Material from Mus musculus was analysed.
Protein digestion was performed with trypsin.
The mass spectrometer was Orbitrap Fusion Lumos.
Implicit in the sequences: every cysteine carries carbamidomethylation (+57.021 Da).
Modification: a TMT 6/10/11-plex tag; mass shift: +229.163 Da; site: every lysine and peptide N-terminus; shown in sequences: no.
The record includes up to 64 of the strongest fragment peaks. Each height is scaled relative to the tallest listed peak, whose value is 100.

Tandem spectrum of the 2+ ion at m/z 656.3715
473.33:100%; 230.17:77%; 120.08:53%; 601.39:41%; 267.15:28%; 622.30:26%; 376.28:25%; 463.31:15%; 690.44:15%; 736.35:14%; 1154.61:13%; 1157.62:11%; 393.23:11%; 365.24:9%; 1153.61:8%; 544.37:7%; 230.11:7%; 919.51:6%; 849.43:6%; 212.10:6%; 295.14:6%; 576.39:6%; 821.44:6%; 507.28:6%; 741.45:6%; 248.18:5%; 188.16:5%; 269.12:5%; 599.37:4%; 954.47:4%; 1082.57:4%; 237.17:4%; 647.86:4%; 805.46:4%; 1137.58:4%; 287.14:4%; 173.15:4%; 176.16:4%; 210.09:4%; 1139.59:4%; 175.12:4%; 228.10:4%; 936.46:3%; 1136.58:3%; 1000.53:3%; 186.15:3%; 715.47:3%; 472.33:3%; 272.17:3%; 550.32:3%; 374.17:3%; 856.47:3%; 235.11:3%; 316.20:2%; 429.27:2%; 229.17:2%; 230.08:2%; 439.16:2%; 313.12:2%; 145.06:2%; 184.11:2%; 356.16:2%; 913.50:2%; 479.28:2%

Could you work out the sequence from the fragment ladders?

The neutral mass of the precursor (m/z 656.3715, 2+) is 1310.728 Da.

Here is the y series, read from the C-terminus and starting from water plus a proton (19.018):
y1 376.28: +357.26 = K(+229.16)
y2 463.31: +87.03 = S
y3 576.39: +113.08 = L/I
y4 690.44: +114.05 = N
y5 805.46: +115.02 = D
y6 919.51: +114.05 = N
Beyond the last y ion, up to the whole peptide (MH+): 392.23 = Y with the terminal +229.16

b ladder from the N-terminus, baseline proton = 1.007:
b1 393.23: +392.22 = Y with the terminal +229.16
b2 507.28: +114.05 = N
b3 622.30: +115.02 = D
b4 736.35: +114.05 = N
b5 849.43: +113.08 = L/I
b6 936.46: +87.03 = S
Last b ion to whole peptide (MH+, less water): 357.27 = K(+229.16)

The peptide in the match is YNDNLSK, at 1310.724 Da by calculation. These steps cannot tell L from I.

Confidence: 99%
Annotated peaks:
mz,ion
230.17,intact tag
622.30,b(3)
376.28,y(1)
463.31,y(2)
690.44,y(4)
736.35,b(4)
393.23,b(1)
365.24,a(1)
919.51,y(6)
849.43,b(5)
576.39,y(3)
821.44,a(5)
507.28,b(2)
647.86,p-NH3^2
805.46,y(5)
936.46,b(6)
479.28,a(2)